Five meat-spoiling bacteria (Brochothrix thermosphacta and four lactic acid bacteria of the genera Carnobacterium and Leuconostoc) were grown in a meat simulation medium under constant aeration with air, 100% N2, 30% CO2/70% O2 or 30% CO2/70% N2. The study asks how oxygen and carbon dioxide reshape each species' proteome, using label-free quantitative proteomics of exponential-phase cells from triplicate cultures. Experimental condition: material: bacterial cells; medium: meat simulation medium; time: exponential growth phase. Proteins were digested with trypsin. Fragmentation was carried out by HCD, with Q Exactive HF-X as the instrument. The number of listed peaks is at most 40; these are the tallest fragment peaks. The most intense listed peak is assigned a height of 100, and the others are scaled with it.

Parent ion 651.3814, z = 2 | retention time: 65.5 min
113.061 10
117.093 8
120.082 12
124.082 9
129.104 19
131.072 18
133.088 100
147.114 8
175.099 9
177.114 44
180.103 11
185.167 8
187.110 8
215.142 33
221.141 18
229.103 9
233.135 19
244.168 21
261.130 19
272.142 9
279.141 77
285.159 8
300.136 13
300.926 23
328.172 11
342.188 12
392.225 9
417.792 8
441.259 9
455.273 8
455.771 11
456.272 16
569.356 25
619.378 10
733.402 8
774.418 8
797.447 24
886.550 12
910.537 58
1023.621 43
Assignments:
y2-64 215.142
y2-18 261.130
y2 279.141
internal PMV 328.172
internal LPM 342.188
y3 392.225
internal PMVL 441.259
internal LPML 455.273
b8^2 455.771
b4 456.272
b5 569.356
precursor-64^2 619.378
y6 733.402
b7 797.447
b8 910.537
b9 1023.621
ID: KPMVLPMLIM[Oxidation]I (0.99)
PTMs: oxidation on M10
Chemical formula: C60H108N12O13S3
Precursor mass error: +12.4 ppm
Bond coverage: 5 of 10
Neutral mass: 1300.748 Da
Order not shown by the fragments: K1-V4, P6-M7, M10-I11